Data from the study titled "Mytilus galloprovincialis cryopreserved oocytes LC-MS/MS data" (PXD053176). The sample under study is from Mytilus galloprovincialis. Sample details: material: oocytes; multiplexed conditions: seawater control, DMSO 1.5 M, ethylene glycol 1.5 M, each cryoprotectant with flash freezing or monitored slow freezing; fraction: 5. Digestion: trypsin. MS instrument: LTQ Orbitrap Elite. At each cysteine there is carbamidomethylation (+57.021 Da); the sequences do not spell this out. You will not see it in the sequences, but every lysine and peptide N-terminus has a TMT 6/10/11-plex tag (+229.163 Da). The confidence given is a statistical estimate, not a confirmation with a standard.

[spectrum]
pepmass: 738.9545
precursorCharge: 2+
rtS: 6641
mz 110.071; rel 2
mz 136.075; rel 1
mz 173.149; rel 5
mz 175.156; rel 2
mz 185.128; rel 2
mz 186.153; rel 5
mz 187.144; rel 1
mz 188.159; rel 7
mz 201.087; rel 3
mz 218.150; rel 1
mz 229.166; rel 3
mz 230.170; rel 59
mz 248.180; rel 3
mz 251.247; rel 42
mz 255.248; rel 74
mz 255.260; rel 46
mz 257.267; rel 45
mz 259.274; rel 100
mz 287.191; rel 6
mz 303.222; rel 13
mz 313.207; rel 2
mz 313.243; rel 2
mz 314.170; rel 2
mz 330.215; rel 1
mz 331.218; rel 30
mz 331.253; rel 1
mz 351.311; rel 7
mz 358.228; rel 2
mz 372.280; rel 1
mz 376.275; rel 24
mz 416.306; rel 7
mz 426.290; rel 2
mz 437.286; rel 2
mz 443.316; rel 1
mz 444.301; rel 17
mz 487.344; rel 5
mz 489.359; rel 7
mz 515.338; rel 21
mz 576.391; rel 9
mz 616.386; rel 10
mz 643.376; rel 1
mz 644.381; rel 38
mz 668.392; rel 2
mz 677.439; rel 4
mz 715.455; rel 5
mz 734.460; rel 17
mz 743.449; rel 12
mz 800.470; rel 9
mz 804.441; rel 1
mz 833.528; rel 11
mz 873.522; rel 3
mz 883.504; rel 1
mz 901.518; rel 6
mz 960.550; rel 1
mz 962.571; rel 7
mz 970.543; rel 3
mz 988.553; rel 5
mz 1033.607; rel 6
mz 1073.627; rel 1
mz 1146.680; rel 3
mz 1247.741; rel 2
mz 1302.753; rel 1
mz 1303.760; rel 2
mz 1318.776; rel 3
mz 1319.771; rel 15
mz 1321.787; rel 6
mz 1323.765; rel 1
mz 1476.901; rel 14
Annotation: 376.275 y1 +K, 489.359 y2 +I, 576.391 y3 +S, 677.439 y4 +T, 734.460 y5 +G, 833.528 y6 +V, 962.571 y7 +E, 1033.607 y8 +A, 331.218 b1 +T, 444.301 b2 +L, 515.338 b3 +A, 644.381 b4 +E, 743.449 b5 +V, 800.470 b6 +G, 901.518 b7 +T, 988.553 b8 +S, 426.290 b2-18, 883.504 b7-18, 970.543 b8-18, 303.222 a1, 416.306 a2, 487.344 a3, 616.386 a4, 715.455 a5, 873.522 a7, 960.550 a8, 1476.901 precursor, 314.170 internal-LAE, 230.170 tag ion
Possible identities:
1. TLAEVGTSIK [very high]
Formula: C60[13C]8H119N13[15N]2O20 | Backbone bonds with an ion: 9 of 9 | Protein match: Cathepsin D (MGAL_10B023626, A0A8B6D4C8) | Observed mass: 1475.894 Da | Residues whose order the peaks leave open: none